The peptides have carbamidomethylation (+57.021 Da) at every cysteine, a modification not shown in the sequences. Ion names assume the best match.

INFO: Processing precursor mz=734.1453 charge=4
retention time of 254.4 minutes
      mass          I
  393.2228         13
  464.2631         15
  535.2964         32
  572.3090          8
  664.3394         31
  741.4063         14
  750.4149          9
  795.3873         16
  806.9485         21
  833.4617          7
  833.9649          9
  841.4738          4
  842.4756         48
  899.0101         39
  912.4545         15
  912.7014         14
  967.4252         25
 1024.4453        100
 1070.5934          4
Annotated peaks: y3 (393.2228); y4 (464.2631); y5 (535.2964); y6 (664.3394); b13-H2O 2+ (741.4063); b13 2+ (750.4149); y7 (795.3873); b14 2+ (806.9485); b15-H2O 2+ (833.4617); b15-NH3 2+ (833.9649); b15 2+ (842.4756); b16 2+ (899.0101); y9 (967.4252); y10 (1024.4453)
Hits:
* IDRIKDVPYGQLTLALIGGDMEAAFAR (prob. 0.90)
PTMs: none
Formula: C131H213N35O39S
Calculated mass: 2932.5481 Da
Error: +1.4 ppm
Share of listed intensity explained: 89%
Bonds covered: 11 of 26
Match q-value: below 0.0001
Protein: Methionine import ATP-binding protein MetN 1 (metN1, Q88RL5)
Protein positions: 297-323
Precursor neutral mass: 2932.552 Da
Stretches of unproven order: I1-T13, G19-D20, F25-R27

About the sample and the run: Sample source (organism): Pseudomonas putida KT2440. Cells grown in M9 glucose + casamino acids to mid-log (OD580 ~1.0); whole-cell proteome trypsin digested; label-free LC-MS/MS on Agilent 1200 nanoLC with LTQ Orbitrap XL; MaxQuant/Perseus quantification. Sample conditions: strain: PaW85 (KT2440 isogenic); material: whole cells; genotype: rluA deletion; medium: M9 glucose + casamino acids; time: mid-log phase. Digest: trypsin. Note that the instrument was LTQ Orbitrap XL.